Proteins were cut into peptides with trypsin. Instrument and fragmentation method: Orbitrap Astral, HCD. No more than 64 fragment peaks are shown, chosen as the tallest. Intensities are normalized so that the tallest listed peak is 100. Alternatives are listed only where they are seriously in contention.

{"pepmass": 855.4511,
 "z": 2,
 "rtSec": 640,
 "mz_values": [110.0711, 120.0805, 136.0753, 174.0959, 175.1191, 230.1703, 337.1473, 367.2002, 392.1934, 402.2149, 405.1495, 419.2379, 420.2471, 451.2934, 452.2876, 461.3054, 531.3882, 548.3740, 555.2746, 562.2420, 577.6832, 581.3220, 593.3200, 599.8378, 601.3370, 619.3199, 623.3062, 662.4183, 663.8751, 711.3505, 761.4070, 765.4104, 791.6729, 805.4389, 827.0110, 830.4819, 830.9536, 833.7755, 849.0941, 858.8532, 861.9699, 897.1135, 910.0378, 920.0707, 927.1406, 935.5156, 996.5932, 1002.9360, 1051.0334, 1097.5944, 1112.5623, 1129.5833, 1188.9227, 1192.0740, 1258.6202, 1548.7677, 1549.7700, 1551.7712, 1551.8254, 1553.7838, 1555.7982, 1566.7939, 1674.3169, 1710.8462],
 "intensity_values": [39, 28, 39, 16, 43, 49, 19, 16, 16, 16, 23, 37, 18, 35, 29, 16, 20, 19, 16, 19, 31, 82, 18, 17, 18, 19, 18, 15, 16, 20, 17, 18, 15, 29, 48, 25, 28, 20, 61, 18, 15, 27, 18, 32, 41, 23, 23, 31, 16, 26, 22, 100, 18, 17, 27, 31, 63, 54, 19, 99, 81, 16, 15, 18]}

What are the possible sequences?
(tmtpro)-FEPSLGPVC(cam)PFR
Certainty: almost certain

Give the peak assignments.
y10 at 1129.5833 | b2 at 581.3220 | y1 at 175.1191 | y3 at 419.2379 | b1 at 452.2876 | immonium F at 120.0805 | y11 at 1258.6202 | b6 at 935.5156 | y10-NH3 at 1112.5623 | y4-NH3 at 562.2420 | b4 at 765.4104 | y3-NH3 at 402.2149

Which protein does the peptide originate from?
Decorin (DCN, P07585), residues 46 to 57.

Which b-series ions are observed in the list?
b1, b2, b4 and b6.

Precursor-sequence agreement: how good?
The computed m/z is 855.4539; the error is therefore -3.2 ppm.